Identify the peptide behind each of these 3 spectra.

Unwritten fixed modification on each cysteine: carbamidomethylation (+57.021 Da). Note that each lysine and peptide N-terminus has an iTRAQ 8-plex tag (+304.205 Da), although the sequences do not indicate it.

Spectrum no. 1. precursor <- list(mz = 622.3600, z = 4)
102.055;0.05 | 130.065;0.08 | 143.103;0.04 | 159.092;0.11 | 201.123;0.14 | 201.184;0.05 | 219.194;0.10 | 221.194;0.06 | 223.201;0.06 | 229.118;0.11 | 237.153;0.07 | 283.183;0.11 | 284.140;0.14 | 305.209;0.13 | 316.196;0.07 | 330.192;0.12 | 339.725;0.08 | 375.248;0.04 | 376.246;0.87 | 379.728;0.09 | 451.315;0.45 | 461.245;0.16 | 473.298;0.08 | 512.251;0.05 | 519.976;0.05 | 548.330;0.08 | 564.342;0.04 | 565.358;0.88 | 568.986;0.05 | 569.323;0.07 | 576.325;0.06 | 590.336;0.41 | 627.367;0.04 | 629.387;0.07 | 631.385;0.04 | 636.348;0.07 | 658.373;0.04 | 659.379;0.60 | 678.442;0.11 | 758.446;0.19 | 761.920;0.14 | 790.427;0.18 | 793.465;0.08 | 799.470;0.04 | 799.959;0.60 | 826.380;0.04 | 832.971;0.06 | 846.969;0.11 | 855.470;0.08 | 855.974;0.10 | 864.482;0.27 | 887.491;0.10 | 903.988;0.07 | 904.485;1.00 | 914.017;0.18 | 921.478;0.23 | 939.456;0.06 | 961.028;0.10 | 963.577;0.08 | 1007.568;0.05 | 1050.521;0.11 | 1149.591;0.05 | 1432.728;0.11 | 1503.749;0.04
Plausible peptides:
* APWVEPLRGPN(+0.98)GLDINK at M+1	highly likely
Assignments:
- 102.055: immonium E
- 159.092: immonium W
- 201.123: internal VE-CO
- 229.118: internal VE
- 283.183: y2++
- 284.140: internal PW
- 305.209: intact tag
- 339.725: y3++
- 376.246: b1
- 451.315: y1
- 473.298: b2
- 512.251: internal PWVE
- 548.330: y2-NH3
- 565.358: y2
- 627.367: b8++
- 631.385: a3
- 636.348: internal PLRGPN(+0.98)
- 659.379: b3
- 678.442: y3
- 758.446: b4
- 761.920: b11++
- 790.427: b12++
- 793.465: y4
- 799.959: y12++
- 846.969: b13++
- 855.470: y13-H2O++
- 855.974: y13-NH3++
- 864.482: y13++
- 887.491: b5
- 904.485: b14++
- 914.017: y14++
- 961.028: b15++
- 963.577: y6

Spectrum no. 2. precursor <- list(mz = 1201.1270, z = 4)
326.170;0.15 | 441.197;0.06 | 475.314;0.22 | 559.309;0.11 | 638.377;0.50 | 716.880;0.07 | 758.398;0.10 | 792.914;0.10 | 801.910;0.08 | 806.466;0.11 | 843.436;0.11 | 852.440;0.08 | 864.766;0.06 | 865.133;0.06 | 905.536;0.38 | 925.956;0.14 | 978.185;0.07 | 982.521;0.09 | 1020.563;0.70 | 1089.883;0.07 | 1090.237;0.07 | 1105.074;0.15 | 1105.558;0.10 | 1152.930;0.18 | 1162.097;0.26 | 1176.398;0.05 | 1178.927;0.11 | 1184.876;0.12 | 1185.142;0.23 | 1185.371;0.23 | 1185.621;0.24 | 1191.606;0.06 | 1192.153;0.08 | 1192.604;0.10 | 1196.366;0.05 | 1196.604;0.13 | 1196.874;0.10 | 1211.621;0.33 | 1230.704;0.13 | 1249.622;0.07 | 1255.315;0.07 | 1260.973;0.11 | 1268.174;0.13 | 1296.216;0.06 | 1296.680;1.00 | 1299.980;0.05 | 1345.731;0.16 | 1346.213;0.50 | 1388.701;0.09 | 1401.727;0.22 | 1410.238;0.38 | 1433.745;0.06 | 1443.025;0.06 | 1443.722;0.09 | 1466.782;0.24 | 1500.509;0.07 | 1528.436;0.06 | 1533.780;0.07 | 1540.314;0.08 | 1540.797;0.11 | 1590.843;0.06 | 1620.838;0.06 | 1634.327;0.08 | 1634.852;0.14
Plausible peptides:
* GIYPAVDPLDSTSTM(+15.99)LQVGIVTEEHYATAENVKETLQR at M+1	highly likely
Assignments:
- 326.170: internal DPL
- 441.197: internal DPLD
- 475.314: b2
- 638.377: b3
- 806.466: b5
- 905.536: b6
- 978.185: y23+++
- 982.521: y14++
- 1020.563: b7
- 1089.883: y26+++
- 1162.097: y17++
- 1184.876: prec-CH4SO++++
- 1196.366: prec-H2O++++
- 1196.604: prec-NH3++++
- 1211.621: y18++
- 1230.704: b9
- 1260.973: y31+++
- 1268.174: y19++
- 1296.680: y20++
- 1345.731: b10
- 1346.213: y21++
- 1401.727: y22-NH3++
- 1410.238: y22++
- 1466.782: y23++
- 1533.780: b12
- 1540.314: y24++
- 1590.843: y25++
- 1620.838: b13
- 1634.327: y26++

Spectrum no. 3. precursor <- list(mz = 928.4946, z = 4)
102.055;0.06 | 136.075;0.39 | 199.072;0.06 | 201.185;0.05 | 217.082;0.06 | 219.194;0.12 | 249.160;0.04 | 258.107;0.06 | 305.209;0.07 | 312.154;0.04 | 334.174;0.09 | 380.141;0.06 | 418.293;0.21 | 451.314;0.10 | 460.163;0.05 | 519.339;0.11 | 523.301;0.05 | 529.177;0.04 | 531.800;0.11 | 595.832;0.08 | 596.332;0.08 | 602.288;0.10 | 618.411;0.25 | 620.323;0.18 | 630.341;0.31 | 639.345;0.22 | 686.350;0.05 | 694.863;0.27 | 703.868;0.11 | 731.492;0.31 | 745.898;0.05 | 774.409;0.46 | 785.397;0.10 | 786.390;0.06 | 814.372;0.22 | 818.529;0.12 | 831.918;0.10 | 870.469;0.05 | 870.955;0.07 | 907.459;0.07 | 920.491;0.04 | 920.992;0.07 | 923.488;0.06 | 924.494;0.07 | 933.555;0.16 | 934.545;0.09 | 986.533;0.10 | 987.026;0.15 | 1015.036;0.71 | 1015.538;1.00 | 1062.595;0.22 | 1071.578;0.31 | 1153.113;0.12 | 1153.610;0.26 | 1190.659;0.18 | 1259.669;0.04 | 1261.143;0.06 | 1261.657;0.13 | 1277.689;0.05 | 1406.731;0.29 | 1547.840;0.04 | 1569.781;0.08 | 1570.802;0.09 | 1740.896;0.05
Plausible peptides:
* LTVLSDEQSEYIGIPVN(+0.98)GPFKPDTYRY	almost certain
Assignments:
- 102.055: immonium E
- 136.075: immonium Y
- 199.072: internal SE-H2O
- 217.082: internal SE
- 258.107: internal EQ
- 305.209: intact tag
- 312.154: internal PVN(+0.98)
- 334.174: internal YIG
- 380.141: internal SEY
- 418.293: b1
- 460.163: internal SDEQ
- 519.339: b2
- 602.288: y4
- 618.411: b3
- 620.323: y13+++
- 731.492: b4
- 745.898: y9++
- 774.409: y10++
- 814.372: y6
- 818.529: b5
- 831.918: y11++
- 920.992: y13-H2O++
- 933.555: b6
- 986.533: y14++
- 987.026: y14++ 13C
- 1015.036: y15++
- 1015.538: y15++ 13C
- 1062.595: b7
- 1071.578: y16++
- 1153.113: y17++
- 1153.610: y17++ 13C
- 1190.659: b8
- 1259.669: b9-H2O
- 1261.143: y19++
- 1277.689: b9
- 1406.731: b10
- 1569.781: b11

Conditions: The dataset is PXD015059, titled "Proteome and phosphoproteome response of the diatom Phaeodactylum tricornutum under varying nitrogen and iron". Organism: Phaeodactylum tricornutum. Proteolysis was carried out with trypsin. MS/MS acquired on LTQ Orbitrap Velos.